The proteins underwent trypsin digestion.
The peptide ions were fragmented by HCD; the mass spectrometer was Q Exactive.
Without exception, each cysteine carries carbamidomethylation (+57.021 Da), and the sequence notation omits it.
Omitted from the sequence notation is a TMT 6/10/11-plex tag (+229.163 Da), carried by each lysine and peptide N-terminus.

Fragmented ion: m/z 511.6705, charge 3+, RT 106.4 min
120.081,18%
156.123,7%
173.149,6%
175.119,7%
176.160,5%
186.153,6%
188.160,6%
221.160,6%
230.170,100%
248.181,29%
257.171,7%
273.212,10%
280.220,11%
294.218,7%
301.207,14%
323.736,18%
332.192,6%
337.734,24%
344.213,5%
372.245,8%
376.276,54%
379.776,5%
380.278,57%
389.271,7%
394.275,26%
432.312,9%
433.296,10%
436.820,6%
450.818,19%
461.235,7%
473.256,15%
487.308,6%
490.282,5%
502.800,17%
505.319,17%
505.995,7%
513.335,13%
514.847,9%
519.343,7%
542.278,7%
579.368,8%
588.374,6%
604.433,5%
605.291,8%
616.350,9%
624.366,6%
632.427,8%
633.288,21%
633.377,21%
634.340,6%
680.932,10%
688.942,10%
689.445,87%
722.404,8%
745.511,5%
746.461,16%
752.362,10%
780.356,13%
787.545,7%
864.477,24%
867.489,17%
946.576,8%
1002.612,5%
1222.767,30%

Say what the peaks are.
230.170 intact tag; 294.218 b1^2; 337.734 b2^2; 376.276 y1; 394.275 b3^2; 450.818 b4^2; 487.308 y2-H2O; 505.319 y2; 505.995 prec-NH3^3; 514.847 b5^2; 579.368 b6^2; 616.350 y3-NH3; 633.377 y3; 746.461 y4; 787.545 b3; 946.576 y6

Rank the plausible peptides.
KSIIQEK
Est. probability: 99%
Other possibilities: none close

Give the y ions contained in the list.
y1, y2, y3, y4 and y6.

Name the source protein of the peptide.
Complement component C9 (C9, P02748), residues 225 to 231.

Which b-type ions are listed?
b1, b2, b3, b4, b5 and b6.

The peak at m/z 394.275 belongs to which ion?
The peak at m/z 394.275 is assigned to b3^2, which represents the first 3 residues (KSI), charge 2+.